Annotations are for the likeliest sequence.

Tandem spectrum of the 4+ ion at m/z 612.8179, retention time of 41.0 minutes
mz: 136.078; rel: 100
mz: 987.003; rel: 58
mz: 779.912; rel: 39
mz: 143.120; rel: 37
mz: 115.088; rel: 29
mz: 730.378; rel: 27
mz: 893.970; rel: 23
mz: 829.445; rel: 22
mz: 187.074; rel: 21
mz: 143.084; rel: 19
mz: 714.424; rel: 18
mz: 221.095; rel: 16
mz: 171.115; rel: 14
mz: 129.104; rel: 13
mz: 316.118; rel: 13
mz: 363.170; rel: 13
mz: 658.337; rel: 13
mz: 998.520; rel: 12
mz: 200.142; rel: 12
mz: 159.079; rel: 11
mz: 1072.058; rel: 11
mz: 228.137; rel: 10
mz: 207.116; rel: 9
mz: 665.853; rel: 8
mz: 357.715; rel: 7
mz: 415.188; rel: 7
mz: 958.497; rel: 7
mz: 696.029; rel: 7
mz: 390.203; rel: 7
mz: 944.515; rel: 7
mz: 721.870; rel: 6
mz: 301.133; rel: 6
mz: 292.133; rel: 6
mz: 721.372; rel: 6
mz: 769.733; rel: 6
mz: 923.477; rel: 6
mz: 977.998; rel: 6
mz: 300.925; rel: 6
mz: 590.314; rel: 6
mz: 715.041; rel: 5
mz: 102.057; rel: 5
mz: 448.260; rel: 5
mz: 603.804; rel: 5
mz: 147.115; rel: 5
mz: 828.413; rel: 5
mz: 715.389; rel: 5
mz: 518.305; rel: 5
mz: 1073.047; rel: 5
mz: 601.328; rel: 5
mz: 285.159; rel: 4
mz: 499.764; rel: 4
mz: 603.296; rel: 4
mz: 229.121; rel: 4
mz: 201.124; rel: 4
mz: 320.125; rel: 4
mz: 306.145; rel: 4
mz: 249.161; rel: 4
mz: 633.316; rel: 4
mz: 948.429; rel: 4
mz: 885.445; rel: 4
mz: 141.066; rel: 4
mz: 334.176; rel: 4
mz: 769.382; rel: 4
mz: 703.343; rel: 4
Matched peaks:
| m/z | ion |
|---|---|
| 147.115 | y1 |
| 390.203 | y3 |
| 518.305 | y4 |
| 714.424 | y6 |
| 357.715 | y6^2 |
| 944.515 | y8 |
| 601.328 | y10^2 |
| 665.853 | y11^2 |
| 730.378 | y12^2 |
| 779.912 | y13^2 |
| 829.445 | y14^2 |
| 893.970 | y15^2 |
| 958.497 | y16^2 |
| 987.003 | y17^2 |
| 658.337 | y17^3 |
| 696.029 | y18^3 |
| 1072.058 | y19^2 |
| 715.041 | y19^3 |
| 143.084 | b2 |
| 306.145 | b3 |
| 363.170 | b4 |
| 129.104 | y1-H2O |
| 721.372 | y12-H2O^2 |
| 721.870 | y12-NH3^2 |
| 885.445 | y15-NH3^2 |
| 977.998 | y17-H2O^2 |
| 115.088 | a2 |
| 143.120 | int(GI-CO) |
| 159.079 | int(GE-CO) |
| 171.115 | int(GI) |
| 187.074 | int(GE) |
| 201.124 | int(EV-CO) |
| 221.095 | int(YG) |
| 228.137 | int(GIG) |
| 229.121 | int(EV) |
| 292.133 | int(AYG) |
| 316.118 | int(GEE) |
| 415.188 | int(GEEV) |
| 102.057 | immonium E |
| 136.078 | immonium Y |
Rank 1: AAYGIGEEVVEEEKTEPVKNEK (0.99)
Chemical formula: C106H170N26O40
Calculated mass: 2447.2068 Da
Matched intensity: 82%
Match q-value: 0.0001
From protein: Protein RecA (recA, A0AAW9K4X1)
Observed mass: 2447.242 Da
Stretches of unproven order: E13-K14, T15-E16, P17-V18, N20-E21

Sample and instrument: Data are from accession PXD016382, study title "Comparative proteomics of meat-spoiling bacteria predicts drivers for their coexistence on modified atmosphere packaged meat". Experimental condition: material: bacterial cells; medium: meat simulation medium; time: exponential growth phase. Proteolysis was carried out with trypsin. The fragmentation method was HCD, and the measurements were made on Q Exactive HF-X.